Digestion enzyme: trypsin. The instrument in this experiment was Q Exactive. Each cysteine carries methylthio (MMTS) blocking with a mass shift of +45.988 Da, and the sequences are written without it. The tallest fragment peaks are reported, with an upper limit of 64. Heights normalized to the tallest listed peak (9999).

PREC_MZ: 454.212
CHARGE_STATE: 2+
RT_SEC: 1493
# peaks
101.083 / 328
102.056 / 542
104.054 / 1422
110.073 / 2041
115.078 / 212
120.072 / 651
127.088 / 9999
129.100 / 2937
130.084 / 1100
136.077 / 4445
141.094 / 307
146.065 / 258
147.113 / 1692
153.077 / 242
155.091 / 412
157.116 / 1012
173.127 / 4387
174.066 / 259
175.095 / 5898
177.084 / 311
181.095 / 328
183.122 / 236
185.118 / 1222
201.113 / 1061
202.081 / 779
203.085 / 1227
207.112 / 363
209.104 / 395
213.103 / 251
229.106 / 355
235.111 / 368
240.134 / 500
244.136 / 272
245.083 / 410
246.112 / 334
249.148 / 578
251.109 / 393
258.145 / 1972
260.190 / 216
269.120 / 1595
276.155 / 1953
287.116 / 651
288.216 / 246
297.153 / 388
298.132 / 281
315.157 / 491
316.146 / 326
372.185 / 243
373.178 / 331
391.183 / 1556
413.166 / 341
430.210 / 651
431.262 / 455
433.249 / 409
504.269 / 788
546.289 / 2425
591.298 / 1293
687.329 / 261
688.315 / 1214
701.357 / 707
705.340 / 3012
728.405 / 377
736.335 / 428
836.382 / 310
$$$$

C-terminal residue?
The residue is lysine (K).

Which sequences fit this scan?
AMNSLDEK
P(correct): 99%

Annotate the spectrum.
102.056: imm E
104.054: imm M
147.113: y1
203.085: b2
258.145: y2-18
276.155: y2
391.183: y3
504.269: y4
591.298: y5
687.329: y6-18
688.315: y6-17
705.340: y6
836.382: y7